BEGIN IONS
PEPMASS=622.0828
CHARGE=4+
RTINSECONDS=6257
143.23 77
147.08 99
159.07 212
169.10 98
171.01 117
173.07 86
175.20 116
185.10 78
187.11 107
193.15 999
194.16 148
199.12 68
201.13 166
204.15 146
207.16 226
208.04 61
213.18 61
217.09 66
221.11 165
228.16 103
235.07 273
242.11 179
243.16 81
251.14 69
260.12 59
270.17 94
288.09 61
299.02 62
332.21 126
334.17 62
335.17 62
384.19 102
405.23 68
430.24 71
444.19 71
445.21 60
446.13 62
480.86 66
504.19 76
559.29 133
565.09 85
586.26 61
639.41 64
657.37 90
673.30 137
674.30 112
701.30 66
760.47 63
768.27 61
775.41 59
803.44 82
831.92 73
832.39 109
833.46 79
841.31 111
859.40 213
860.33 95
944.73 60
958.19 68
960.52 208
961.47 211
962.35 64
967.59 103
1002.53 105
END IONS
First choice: GYYAVAVVKASDTSITWNNLKGK
Reliability: 0.99
Calculated monoisotopic mass: 2484.3013 Da; Bonds covered: 10 of 22; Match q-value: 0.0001; Neutral mass: 2484.302 Da
Fragment matches: {"a2": 193.15, "y7": 859.40, "imm. W": 159.07, "y8": 960.52, "b2": 221.11, "y2": 204.15, "y6": 673.30, "y5": 559.29, "y3": 332.21, "y15++": 832.39, "y2-NH3": 187.11, "b3": 384.19, "y1": 147.08, "y7 M+1": 860.33, "y7++": 430.24, "y8++": 480.86}

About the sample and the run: The biological material was derived from Mus musculus. The proteins had been digested by trypsin. Low-resolution MS/MS; allow 0.5 m/z on fragment masses.